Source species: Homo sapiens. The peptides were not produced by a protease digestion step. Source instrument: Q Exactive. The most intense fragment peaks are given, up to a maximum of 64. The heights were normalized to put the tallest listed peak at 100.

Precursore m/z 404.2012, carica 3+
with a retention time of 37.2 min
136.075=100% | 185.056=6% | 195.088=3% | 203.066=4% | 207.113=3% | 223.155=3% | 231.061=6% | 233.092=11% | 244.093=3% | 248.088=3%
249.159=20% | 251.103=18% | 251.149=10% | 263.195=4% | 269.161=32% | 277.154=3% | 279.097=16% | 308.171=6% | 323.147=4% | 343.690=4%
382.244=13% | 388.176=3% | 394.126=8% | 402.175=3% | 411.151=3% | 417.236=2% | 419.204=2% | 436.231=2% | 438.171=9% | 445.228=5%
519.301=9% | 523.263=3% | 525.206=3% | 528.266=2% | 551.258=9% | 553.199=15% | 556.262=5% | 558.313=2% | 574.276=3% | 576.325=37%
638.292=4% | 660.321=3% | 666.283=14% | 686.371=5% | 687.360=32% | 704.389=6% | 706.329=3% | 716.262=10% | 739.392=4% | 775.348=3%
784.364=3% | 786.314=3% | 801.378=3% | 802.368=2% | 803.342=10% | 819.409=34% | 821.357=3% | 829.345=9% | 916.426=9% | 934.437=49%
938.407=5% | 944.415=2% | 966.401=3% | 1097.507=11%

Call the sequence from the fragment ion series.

Neutral mass 1209.582 Da (precursor m/z 404.2012, 3+).

Reading from the C-terminal end, the y series starts at water plus a proton (19.018):
y2 269.161: +250.143 = tentatively H + L/I, order unknown
y3 382.244: +113.083 = L/I
y4 519.301: +137.057 = H
y5 576.325: +57.024 = G
y6 704.389: +128.064 = Q
y7 819.409: +115.020 = D
y8 934.437: +115.028 = D
y9 1097.507: +163.070 = Y
Step from the final y ion to the whole peptide (MH+): 113.08 = L/I

b ladder (N-terminus first), start = proton (1.007):
b2 277.154: +276.147 = tentatively L/I + Y, order unknown
b? 829.345: +552.191 = residues not identified by this step
From the last b ion to the whole peptide (MH+, less water): 363.23 = residues not identified by this step

Putting the steps together: LYDDQGHL<250.143>. This is not a full sequence. Each L may be isoleucine.

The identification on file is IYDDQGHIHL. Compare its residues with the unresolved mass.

250.143: HL, 250.143 by calculation
Calculated mass 1209.578 Da; observed 1209.582 Da.

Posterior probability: 99%
Fragment annotation: y2 = 269.161, y3 = 382.244, y4 = 519.301, y5 = 576.325, y6 = 704.389, y7 = 819.409, y8 = 934.437, y9 = 1097.507, b2 = 277.154, b7 = 829.345, y2-H2O = 251.149, y6-NH3 = 687.360, y8-H2O = 916.426, a2 = 249.159, internal GH = 195.088, internal DD-CO = 203.066, internal DD = 231.061, internal DQ = 244.093, internal YD-CO = 251.103, internal YD = 279.097, internal GHI = 308.171, internal QGH = 323.147, internal YDD = 394.126, internal QGHI = 436.231, internal DQGH = 438.171, internal GHIH = 445.228, immonium Y = 136.075